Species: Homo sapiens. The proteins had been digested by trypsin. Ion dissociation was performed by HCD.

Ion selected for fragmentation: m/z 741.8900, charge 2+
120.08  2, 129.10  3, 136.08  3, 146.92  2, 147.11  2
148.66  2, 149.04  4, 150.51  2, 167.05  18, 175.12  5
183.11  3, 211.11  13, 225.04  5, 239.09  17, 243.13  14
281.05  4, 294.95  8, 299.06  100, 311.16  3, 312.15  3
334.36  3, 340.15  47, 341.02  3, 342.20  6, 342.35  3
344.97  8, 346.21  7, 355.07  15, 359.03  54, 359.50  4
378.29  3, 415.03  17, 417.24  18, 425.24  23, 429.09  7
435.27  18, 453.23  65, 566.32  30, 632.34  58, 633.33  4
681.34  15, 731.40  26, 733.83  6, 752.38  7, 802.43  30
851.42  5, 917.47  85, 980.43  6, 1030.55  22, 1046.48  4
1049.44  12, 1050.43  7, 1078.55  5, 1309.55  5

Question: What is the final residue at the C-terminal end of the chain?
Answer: Lysine, i.e. K.

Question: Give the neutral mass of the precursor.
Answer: 1481.765 Da, from (m/z − 1.00728) × 2.

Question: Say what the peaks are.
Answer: 917.47 y_9 | 453.23 b_4 | 632.34 y_6 | 340.15 b_3 | 566.32 b_5 | 802.43 y_8 | 731.40 y_7 | 1030.55 y_10 | 417.24 y_4 | 681.34 b_6 | 243.13 int EL | 211.11 b_2 | 346.21 y_3 | 752.38 b_7 | 342.20 int VEL | 312.15 a_3 | 183.11 a_2 | 129.10 y_1-H2O | 147.11 y_1

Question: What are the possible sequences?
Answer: [Gln->pyro-Glu]-QVELLDAVSQAAQK - fairly confident